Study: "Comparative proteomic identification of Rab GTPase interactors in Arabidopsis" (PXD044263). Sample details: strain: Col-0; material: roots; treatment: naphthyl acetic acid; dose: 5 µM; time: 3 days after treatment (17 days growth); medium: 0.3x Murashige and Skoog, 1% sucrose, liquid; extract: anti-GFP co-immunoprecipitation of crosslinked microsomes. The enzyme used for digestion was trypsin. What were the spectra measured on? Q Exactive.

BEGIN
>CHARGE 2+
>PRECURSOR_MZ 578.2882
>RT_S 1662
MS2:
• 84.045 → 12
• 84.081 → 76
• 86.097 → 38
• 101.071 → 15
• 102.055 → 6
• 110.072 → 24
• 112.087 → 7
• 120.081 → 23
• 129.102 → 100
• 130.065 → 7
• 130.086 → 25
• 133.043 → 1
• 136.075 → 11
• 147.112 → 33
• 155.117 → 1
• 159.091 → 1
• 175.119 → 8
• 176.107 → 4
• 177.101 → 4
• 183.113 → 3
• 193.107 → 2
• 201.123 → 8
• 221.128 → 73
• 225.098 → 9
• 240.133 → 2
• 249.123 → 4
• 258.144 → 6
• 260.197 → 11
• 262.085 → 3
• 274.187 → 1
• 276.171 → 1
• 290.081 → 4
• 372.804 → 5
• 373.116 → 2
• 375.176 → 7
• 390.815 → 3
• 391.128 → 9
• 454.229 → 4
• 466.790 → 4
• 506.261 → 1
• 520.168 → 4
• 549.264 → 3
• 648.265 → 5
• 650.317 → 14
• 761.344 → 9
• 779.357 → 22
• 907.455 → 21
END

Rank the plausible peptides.
TFKETC[+57.0215]EIK
Certainty: 99%
Other contenders: none

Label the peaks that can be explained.
y1 (147.112), y2 (260.197), y4 (549.264), y5 (650.317), y6 (779.357), y7 (907.455), y7²⁺ (454.229), b2 (249.123), b4 (506.261), y1-H2O (129.102), y1-NH3 (130.086), y6-H2O (761.344), a2 (221.128), KE-H2O internal (240.133), KE internal (258.144), TC[+57.0215] internal (262.085), FK internal (276.171), C[+57.0215]E internal (290.081), ETC[+57.0215]-H2O internal (373.116), ETC[+57.0215] internal (391.128), ETC[+57.0215]E internal (520.168), immonium E-H2O (84.045), immonium K-NH3 (84.081), immonium L/I (86.097), immonium E (102.055), immonium F (120.081), immonium C(cam) (133.043)

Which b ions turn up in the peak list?
b2 and b4.

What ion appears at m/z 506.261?
The identity of the m/z 506.261 peak is b4: the first 4 residues (TFKE), charge 1+.

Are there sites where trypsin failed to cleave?
missed=1; after K3.

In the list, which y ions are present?
y1, y2, y4, y5, y6 and y7.